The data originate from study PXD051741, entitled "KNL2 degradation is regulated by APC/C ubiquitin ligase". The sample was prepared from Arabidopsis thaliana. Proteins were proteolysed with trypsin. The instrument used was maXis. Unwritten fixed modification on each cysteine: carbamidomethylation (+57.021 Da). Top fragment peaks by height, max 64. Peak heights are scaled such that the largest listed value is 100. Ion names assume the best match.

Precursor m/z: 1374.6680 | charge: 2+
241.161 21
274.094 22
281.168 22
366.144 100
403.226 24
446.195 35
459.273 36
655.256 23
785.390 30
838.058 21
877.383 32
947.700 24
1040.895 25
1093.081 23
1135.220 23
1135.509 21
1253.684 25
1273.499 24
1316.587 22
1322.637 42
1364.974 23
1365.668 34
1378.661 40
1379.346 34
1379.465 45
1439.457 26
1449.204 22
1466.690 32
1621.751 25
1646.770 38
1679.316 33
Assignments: 459.273 = y4, 785.390 = y6, 877.383 = b8, 1316.587 = y11, 1365.668 = prec-H2O²⁺
Suggested sequence: TM[Oxidation]VLETADLLTEVTESVDYYVQGR
Estimated confidence: 60%
Also possible: something else (prob. 40%)
Neutral mass: 2747.321 Da